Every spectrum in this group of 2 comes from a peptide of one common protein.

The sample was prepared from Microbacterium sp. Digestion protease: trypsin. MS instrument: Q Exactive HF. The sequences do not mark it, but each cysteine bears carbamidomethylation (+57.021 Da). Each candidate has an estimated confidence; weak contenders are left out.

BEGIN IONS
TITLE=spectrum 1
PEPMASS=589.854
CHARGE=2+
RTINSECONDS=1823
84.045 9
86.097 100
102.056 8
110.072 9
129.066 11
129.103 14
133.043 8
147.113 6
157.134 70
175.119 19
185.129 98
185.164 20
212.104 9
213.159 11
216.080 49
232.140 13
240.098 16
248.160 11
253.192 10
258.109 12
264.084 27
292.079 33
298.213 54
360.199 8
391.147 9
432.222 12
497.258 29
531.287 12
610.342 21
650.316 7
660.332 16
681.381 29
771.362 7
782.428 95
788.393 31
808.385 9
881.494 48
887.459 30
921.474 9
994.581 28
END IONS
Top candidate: AILVTAIHNAR
P(correct): 99%
Interpreted peaks: 175.119 [y1] | 360.199 [y3] | 497.258 [y4] | 610.342 [y5] | 681.381 [y6] | 782.428 [y7] | 881.494 [y8] | 994.581 [y9] | 185.129 [b2] | 298.213 [b3] | 157.134 [a2] | 185.164 [int(LV-CO)] | 213.159 [int(LV)] | 86.097 [L/I immonium] | 110.072 [H immonium]
Likely interfering peptide: CMVQEVAEGR (2+), giving 232.140 [y2] | 292.079 [b2] | 391.147 [b3] | 432.222 [y4] | 531.287 [y5] | 660.332 [y6] | 788.393 [y7] | 887.459 [y8]

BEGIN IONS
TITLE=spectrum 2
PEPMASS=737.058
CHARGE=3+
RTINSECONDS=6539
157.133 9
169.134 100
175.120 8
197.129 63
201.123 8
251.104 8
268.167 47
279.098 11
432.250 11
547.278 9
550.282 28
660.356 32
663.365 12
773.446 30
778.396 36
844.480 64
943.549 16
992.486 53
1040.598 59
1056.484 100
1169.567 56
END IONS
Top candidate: RFVM[+15.9949]IDYDLPVALLDDAVK
P(correct): 99%
Interpreted peaks: 432.250 [y4] | 547.278 [y5] | 660.356 [y6] | 773.446 [y7] | 844.480 [y8] | 943.549 [y9] | 1040.598 [y10] | 550.282 [b4] | 663.365 [b5] | 778.396 [b6] | 1056.484 [b8] | 1169.567 [b9] | 992.486 [b8-CH4SO] | 169.134 [int(PV-CO)] | 197.129 [int(PV)] | 251.104 [int(DY-CO)] | 268.167 [int(PVA)] | 279.098 [int(DY)]

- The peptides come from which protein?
  ATP phosphoribosyltransferase (hisG, A0AAJ5VED9, Microbacterium maritypicum).

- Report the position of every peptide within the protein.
  RFVMIDYDLPVALLDDAVK (207-225), AILVTAIHNAR (269-279).

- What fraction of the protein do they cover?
  The covered part amounts to 30 of 280 residues (11%).